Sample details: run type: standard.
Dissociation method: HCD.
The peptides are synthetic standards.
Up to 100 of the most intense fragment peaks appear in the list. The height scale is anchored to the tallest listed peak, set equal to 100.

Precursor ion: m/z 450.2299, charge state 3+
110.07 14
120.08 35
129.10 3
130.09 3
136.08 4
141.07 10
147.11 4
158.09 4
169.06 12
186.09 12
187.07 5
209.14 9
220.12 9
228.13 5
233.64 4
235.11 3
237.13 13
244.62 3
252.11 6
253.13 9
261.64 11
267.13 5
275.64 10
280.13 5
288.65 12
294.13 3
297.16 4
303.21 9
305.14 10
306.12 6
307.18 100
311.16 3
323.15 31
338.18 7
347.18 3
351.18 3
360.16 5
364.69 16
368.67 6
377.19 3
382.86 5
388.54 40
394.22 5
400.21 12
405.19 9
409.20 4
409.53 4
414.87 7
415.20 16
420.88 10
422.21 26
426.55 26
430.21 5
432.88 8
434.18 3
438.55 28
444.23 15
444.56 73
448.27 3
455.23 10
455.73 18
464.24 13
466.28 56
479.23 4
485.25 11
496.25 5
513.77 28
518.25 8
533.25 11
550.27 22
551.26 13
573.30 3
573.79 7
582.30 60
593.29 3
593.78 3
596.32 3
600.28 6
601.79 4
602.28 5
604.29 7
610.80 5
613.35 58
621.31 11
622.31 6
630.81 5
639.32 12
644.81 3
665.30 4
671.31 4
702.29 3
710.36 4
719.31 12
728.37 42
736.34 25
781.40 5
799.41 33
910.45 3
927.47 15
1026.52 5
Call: ANHVQADFYRK (prob. 99%)
Modified residues: none
Chemical formula: C60H89N19O17
Theoretical neutral mass: 1347.6684 Da
Matched intensity: 80%
Neutral mass: 1347.668 Da
Order not fixed by the main ion series: none
Marked peaks: 110.07 imm. H, 120.08 imm. F, 129.10 y1-H2O, 130.09 y1-NH3, 136.08 imm. Y, 147.11 y1, 158.09 a2, 169.06 b2-NH3, 186.09 b2, 187.07 internal AD, 209.14 internal HV-CO, 228.13 internal VQ, 233.64 y3 2+, 237.13 internal HV, 252.11 internal NH, 267.13 b5-NH3 2+, 275.64 b5 2+, 303.21 y2, 305.14 b3-H2O, 306.12 b3-NH3, 307.18 y4 2+, 311.16 b6 2+, 323.15 b3, 351.18 internal NHV, 360.16 b7-NH3 2+, 364.69 y5 2+, 368.67 b7 2+, 388.54 y9 3+, 394.22 a4, 400.21 y6 2+, 405.19 b4-NH3, 422.21 b4, 426.55 y10 3+, 444.23 precursor-H2O 3+, 444.56 precursor-NH3 3+, 448.27 y3-H2O, 455.23 y7-H2O 2+, 455.73 y7-NH3 2+, 464.24 y7 2+, 466.28 y3, 479.23 internal NHVQ, 513.77 y8 2+, 533.25 b5-NH3, 550.27 b5, 573.30 y9-H2O 2+, 573.79 y9-NH3 2+, 582.30 y9 2+, 596.32 y4-NH3, 601.79 b10 2+, 604.29 b6-NH3, 613.35 y4, 621.31 b6, 630.81 y10-NH3 2+, 639.32 y10 2+, 710.36 y5-H2O, 719.31 b7-NH3, 728.37 y5, 736.34 b7, 781.40 y6-H2O, 799.41 y6, 927.47 y7